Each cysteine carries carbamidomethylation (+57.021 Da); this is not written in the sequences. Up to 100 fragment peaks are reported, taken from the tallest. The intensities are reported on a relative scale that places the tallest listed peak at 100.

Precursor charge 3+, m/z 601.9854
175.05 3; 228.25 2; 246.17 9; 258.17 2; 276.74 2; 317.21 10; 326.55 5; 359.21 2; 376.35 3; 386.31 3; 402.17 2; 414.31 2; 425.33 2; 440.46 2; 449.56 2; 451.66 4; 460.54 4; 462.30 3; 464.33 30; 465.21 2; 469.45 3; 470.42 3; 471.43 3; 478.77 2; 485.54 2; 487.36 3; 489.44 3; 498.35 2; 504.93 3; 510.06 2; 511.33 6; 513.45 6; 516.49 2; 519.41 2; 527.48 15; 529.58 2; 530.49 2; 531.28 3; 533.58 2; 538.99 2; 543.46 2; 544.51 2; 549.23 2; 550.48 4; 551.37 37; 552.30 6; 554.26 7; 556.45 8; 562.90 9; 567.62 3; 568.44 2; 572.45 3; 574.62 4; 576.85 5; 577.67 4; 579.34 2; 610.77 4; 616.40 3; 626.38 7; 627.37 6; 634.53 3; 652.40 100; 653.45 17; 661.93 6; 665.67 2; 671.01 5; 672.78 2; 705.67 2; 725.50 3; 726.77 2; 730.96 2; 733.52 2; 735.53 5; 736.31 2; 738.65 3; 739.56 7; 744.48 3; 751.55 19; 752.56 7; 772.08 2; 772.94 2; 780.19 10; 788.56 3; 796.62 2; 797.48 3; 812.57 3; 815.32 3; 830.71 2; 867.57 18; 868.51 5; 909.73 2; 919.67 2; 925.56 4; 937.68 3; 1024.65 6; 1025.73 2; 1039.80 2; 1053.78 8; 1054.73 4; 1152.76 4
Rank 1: KDPVADLGAWVTSFAAR [99%]
Modifications: none
Chemical formula: C82H126N22O24
Mass error: +1.6 ppm
Matched intensity: 56%
Bonds covered: 10 of 16
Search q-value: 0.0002
Source protein: N-acetyl-alpha-glucosaminidase (NAGLU, A0AC11CHM5)
Location: 465-481
Interpreted peaks: y2 = 246.17, y3 = 317.21, y4 = 464.33, y4 13C = 465.21, y8^2 = 469.45, y9^2 = 504.93, b5 = 511.33, b10^2 = 527.48, y5 = 551.37, y5 13C = 552.30, b11^2 = 576.85, b6 = 626.38, y6 = 652.40, y6 13C = 653.45, b14^2 = 744.48, y7 = 751.55, y7 13C = 752.56, b15^2 = 780.19, b9 = 867.57, b9 13C = 868.51, b11 = 1152.76

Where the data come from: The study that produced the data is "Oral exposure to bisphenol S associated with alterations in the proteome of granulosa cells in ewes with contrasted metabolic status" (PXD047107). The material is from Ovis aries. The study examines how chronic oral bisphenol S exposure (0 or 50 µg/kg/day) affects the granulosa cell proteome of ewes on restricted or well-fed diets, in a 2x2 design with 4 pooled biological replicates per group. Sample conditions: strain: Ile-de-France; material: granulosa cells from preovulatory follicles; fraction: gel band 1. enzyme=trypsin. MS instrument: LTQ Orbitrap Velos. The fragment scans are low resolution (about ±0.5 m/z).